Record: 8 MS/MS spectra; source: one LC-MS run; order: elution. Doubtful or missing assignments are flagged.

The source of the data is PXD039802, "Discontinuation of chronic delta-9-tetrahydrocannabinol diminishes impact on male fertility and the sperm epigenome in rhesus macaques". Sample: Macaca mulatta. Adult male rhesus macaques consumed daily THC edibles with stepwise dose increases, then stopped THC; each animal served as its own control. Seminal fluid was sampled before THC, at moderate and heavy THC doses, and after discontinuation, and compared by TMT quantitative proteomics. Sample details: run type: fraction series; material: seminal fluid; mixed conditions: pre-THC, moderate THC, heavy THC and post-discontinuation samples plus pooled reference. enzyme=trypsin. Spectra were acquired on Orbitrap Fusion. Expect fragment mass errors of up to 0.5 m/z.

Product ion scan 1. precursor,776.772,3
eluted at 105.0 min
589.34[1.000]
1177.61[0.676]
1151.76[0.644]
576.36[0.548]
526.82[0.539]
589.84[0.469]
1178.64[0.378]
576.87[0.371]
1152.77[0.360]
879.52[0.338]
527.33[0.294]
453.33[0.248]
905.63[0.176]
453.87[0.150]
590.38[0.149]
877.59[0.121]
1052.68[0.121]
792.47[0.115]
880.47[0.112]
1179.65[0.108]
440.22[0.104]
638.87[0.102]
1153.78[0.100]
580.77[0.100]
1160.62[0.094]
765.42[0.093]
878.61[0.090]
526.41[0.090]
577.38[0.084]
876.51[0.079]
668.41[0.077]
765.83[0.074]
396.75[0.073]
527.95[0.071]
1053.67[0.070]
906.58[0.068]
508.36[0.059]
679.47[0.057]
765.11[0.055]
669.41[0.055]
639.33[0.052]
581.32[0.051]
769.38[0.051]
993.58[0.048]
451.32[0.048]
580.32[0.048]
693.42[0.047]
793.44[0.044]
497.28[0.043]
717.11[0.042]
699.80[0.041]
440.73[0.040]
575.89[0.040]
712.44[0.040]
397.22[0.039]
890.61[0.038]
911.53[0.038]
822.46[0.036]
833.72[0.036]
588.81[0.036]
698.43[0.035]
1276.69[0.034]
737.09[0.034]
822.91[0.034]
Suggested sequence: [TMTpro]-VQFLLFVPSNPNC[Carbamidomethyl]GK[TMTpro], 0.99
PTMs: a TMTpro tag on the N-terminus, carbamidomethylation on C13 and a TMTpro tag on K15 | Elemental formula: C95[13C]14H172N22[15N]4O27S | Theoretical neutral mass: 2327.2957 Da | Explained intensity: 67% | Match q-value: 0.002 | Observed mass: 2327.294 Da
Labelled peaks:
- y5(2+), 440.22
- y1, 451.32
- b5(2+), 453.33
- y6(2+), 497.28
- y2, 508.36
- b6(2+), 526.82
- b7(2+), 576.36
- y8(2+), 589.34
- y9(2+), 638.87
- y3, 668.41
- b3, 679.47
- y10(2+), 712.44
- b11-H2O(2+), 765.11
- y4-NH3, 765.42
- b4, 792.47
- b4 M+1, 793.44
- a5, 877.59
- y5, 879.52
- y5 M+1, 880.47
- b5, 905.63
- b5 M+1, 906.58
- y6, 993.58
- b6, 1052.68
- b6 M+1, 1053.67
- b7, 1151.76
- b7 M+1, 1152.77
- y8-NH3, 1160.62
- y8, 1177.61
- y8 M+1, 1178.64
- y9, 1276.69

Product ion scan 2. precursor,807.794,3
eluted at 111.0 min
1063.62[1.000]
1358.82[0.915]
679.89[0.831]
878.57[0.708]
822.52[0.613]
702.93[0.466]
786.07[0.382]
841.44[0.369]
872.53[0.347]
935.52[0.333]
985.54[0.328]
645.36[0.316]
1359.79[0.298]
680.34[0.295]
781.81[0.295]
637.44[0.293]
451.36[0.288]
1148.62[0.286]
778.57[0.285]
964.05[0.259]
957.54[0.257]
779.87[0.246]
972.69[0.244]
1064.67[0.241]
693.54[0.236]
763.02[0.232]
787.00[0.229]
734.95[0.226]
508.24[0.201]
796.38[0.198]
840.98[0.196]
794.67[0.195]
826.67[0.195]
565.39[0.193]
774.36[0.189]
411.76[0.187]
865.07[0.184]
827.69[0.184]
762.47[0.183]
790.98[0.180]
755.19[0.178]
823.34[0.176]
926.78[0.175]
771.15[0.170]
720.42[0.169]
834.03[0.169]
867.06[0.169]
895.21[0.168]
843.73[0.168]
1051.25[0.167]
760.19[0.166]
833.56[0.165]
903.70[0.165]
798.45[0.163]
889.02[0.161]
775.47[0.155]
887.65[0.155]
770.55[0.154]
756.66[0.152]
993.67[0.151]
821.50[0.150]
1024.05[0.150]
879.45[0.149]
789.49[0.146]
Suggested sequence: [TMTpro]-LFQELQPLYLNLHAYVR, 0.99
PTMs: a TMTpro tag on the N-terminus | Elemental formula: C109[13C]7H178N26[15N]2O28 | Theoretical neutral mass: 2420.3541 Da | Explained intensity: 42% | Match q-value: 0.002 | Observed mass: 2420.360 Da
Labelled peaks:
- y4, 508.24
- b2, 565.39
- b8(2+), 637.44
- y5, 645.36
- y11(2+), 679.89
- b3, 693.54
- b4, 822.52
- b4 M+1, 823.34
- y14(2+), 865.07
- y7, 872.53
- b12(2+), 889.02
- b5, 935.52
- b13(2+), 957.54
- y8, 985.54
- b6, 1063.62
- b6 M+1, 1064.67
- y9, 1148.62
- y11, 1358.82
- y11 M+1, 1359.79

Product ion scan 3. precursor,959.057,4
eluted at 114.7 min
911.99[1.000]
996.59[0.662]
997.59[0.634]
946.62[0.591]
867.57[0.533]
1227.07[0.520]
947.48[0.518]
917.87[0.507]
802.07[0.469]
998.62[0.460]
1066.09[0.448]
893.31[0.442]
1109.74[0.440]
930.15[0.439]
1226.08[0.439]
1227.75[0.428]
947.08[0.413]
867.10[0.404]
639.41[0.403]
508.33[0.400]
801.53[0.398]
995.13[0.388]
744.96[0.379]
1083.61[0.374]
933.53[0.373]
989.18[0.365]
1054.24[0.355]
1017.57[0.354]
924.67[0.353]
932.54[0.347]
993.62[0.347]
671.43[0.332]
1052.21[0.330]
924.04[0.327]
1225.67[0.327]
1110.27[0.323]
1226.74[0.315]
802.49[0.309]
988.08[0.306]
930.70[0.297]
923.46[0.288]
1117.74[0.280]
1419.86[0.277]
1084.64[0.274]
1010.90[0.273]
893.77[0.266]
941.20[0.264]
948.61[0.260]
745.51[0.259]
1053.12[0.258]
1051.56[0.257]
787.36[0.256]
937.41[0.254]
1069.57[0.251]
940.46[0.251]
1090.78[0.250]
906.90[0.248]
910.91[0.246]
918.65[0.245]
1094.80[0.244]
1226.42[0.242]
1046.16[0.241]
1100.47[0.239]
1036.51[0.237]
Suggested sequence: [TMTpro]-FNK[TMTpro]PFVFLMIEQNTK[TMTpro]SPLFMGK[TMTpro], 0.99
PTMs: a TMTpro tag on the N-terminus, a TMTpro tag on K3, a TMTpro tag on K15 and a TMTpro tag on K22 | Elemental formula: C156[13C]28H290N32[15N]8O42S2 | Theoretical neutral mass: 3832.1930 Da | Explained intensity: 25% | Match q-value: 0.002 | Observed mass: 3832.199 Da
Labelled peaks:
- y2, 508.33
- y3, 639.41
- b6(2+), 671.43
- b7(2+) or y14(3+), 744.96
- b8(2+), 801.53
- b9(2+), 867.10
- b15(3+), 917.87
- b10(2+), 923.46
- y11(2+), 930.15
- b11(2+), 988.08
- y6, 996.59
- y13(2+), 1051.56
- b12(2+), 1052.21
- y7, 1083.61
- y7 M+1, 1084.64

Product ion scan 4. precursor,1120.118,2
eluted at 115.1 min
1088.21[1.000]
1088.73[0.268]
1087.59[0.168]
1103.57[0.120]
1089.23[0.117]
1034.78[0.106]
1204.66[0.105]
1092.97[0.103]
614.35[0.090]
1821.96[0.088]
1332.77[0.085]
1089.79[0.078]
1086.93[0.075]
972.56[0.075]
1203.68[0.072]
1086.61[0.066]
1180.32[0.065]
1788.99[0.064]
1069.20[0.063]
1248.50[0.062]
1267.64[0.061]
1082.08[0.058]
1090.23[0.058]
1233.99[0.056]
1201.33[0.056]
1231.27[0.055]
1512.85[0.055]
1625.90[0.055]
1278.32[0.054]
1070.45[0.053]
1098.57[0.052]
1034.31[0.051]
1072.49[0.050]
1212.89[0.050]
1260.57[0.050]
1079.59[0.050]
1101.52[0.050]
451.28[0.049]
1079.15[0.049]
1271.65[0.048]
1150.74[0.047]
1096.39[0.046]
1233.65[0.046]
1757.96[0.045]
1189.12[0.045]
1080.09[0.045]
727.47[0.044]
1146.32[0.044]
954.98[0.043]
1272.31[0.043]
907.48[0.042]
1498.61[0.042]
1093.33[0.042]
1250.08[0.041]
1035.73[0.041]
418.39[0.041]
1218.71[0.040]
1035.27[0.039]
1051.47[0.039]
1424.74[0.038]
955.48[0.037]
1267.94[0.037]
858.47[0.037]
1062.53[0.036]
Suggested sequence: [TMTpro]-IWGM[Oxidation]VNFVNMIYK[TMTpro], 0.99
PTMs: a TMTpro tag on the N-terminus, oxidation on M4 and a TMTpro tag on K13 | Elemental formula: C93[13C]14H165N19[15N]4O24S2 | Theoretical neutral mass: 2238.2190 Da | Explained intensity: 18% | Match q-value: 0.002 | Observed mass: 2238.221 Da
Labelled peaks:
- b1, 418.39
- y1, 451.28
- y2, 614.35
- y3, 727.47
- y4, 858.47
- b5, 907.48
- y5-NH3, 955.48
- y5, 972.56
- b7-H2O, 1150.74
- y7, 1218.71
- b8, 1267.64
- y8, 1332.77
- b10, 1512.85
- b11, 1625.90
- b12, 1788.99
- y12, 1821.96

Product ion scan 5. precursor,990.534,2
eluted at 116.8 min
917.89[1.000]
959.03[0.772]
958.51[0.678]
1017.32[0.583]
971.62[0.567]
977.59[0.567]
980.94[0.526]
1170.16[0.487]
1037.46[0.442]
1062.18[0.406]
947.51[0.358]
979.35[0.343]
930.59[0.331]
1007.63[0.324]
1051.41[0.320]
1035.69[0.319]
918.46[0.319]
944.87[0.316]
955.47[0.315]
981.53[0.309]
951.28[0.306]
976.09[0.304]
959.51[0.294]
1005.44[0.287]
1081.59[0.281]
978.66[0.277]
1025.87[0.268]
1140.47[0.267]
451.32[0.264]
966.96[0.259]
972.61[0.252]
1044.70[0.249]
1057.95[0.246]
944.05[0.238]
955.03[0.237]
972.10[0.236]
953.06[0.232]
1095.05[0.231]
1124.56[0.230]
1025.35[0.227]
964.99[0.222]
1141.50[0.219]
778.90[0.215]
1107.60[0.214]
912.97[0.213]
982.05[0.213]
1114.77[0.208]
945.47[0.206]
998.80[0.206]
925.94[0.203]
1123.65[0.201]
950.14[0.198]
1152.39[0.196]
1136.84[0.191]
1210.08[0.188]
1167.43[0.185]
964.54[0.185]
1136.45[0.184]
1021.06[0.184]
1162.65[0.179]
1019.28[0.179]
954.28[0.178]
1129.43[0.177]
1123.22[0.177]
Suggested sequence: [TMTpro]-WFWDLATGTM[Oxidation]K[TMTpro], 0.20; alternatively [TMTpro]-W[Oxidation]FWDLATGTMK[TMTpro], 0.15; alternatively [TMTpro]-WFW[Oxidation]DLATGTMK[TMTpro], 0.15; alternatively [TMTpro]-FLSVDNGSSRTLHSR, 0.10
Observed mass: 1979.053 Da
Labelled peaks, taking the likeliest candidate:
- y1, 451.32
- p-H2O(2+), 981.53
- b6, 1123.65

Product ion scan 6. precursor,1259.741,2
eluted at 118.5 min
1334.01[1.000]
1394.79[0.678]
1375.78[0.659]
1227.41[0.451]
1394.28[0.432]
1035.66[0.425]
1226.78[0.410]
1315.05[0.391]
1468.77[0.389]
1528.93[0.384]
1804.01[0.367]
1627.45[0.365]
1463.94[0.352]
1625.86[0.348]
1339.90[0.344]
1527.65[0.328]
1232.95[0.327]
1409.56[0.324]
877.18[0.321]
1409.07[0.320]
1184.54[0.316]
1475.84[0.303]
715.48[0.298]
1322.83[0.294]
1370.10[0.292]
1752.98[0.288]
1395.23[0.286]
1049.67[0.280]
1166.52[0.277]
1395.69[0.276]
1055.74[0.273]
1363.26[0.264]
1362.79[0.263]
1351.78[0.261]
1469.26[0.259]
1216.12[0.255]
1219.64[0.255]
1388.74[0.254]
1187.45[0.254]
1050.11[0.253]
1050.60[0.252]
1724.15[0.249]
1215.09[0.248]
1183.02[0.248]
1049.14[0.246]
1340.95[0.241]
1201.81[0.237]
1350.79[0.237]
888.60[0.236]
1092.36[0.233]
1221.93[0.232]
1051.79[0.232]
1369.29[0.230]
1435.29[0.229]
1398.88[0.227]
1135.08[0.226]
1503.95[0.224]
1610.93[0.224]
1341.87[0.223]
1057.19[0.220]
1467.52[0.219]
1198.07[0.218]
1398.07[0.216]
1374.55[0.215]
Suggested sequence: [TMTpro]-VVLVSLQSGYLFIQTDK[TMTpro], 0.99
PTMs: a TMTpro tag on the N-terminus and a TMTpro tag on K17 | Elemental formula: C105[13C]14H194N22[15N]4O32 | Theoretical neutral mass: 2517.4704 Da | Explained intensity: 13% | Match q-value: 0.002 | Observed mass: 2517.467 Da
Labelled peaks:
- b4, 715.48
- y6, 1055.74
- b10, 1350.79
- y9, 1388.74
- b11, 1463.94
- y10, 1475.84
- b12, 1610.93
- b13, 1724.15
- y13, 1804.01

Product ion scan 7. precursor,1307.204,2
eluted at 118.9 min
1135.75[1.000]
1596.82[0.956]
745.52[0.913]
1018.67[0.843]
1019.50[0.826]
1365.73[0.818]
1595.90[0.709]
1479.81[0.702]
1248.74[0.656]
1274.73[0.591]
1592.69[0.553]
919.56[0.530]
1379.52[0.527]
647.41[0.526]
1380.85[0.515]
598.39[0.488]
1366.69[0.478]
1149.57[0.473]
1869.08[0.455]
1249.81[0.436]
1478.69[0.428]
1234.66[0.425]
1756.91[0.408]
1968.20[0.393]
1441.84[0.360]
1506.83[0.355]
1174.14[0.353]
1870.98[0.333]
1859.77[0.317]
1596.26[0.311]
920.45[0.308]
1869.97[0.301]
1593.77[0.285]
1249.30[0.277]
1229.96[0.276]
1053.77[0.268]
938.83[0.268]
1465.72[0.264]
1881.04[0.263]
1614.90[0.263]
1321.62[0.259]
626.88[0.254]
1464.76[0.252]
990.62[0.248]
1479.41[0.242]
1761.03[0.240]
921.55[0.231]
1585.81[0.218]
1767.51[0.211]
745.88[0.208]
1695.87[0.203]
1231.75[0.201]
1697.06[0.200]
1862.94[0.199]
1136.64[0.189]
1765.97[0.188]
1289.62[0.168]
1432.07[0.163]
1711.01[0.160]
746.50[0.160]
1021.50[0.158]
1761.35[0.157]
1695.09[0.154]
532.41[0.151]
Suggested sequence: [TMTpro]-NLDSNAVMVMVNYIFFK[TMTpro], 0.99
PTMs: a TMTpro tag on the N-terminus and a TMTpro tag on K17 | Elemental formula: C108[13C]14H191N23[15N]4O31S2 | Theoretical neutral mass: 2612.3992 Da | Explained intensity: 50% | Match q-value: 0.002 | Observed mass: 2612.393 Da
Labelled peaks:
- b2, 532.41
- y2, 598.39
- b3, 647.41
- y3, 745.52
- b6, 919.56
- b6 M+1, 920.45
- a7, 990.62
- b7, 1018.67
- y5, 1021.50
- y6, 1135.75
- y6 M+1, 1136.64
- b8, 1149.57
- b9-NH3, 1231.75
- y7, 1234.66
- b9, 1248.74
- y8, 1365.73
- y8 M+1, 1366.69
- y9, 1464.76
- y9 M+1, 1465.72
- b11, 1478.69
- b12, 1592.69
- b12 M+1, 1593.77
- y10, 1595.90
- y11, 1695.09
- y12, 1765.97
- y13-NH3, 1862.94
- b14, 1869.08
- b14 M+1, 1869.97

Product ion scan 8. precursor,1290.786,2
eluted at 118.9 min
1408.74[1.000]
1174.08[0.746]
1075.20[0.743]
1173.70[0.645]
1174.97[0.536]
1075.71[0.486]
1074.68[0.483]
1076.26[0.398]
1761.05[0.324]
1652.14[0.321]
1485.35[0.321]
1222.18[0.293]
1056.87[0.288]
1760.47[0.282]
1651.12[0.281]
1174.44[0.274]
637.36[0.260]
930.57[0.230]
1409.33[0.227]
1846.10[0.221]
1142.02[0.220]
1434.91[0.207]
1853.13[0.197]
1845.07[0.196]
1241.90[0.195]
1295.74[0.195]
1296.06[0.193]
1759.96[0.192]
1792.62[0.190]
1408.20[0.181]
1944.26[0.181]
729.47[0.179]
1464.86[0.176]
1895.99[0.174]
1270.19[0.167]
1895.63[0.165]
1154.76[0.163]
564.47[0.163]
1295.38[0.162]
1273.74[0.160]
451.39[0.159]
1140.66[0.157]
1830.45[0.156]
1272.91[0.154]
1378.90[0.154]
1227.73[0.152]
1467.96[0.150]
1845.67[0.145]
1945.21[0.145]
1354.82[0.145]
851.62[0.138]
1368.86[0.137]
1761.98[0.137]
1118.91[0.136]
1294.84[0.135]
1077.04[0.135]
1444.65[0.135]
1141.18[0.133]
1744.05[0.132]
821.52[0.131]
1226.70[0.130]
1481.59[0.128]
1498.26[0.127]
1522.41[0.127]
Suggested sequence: [TMTpro]-ILVVSNPVDILTYIVWK[TMTpro], 0.90
PTMs: a TMTpro tag on the N-terminus and a TMTpro tag on K17 | Elemental formula: C112[13C]14H204N22[15N]4O30 | Theoretical neutral mass: 2579.5588 Da | Explained intensity: 12% | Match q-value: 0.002 | Observed mass: 2579.557 Da
Labelled peaks:
- y1, 451.39
- y2, 637.36
- b4, 729.47
- b6, 930.57
- y7, 1226.70
- b10, 1354.82
- b11, 1467.96
- b14, 1845.07
- b15, 1944.26
- b15 M+1, 1945.21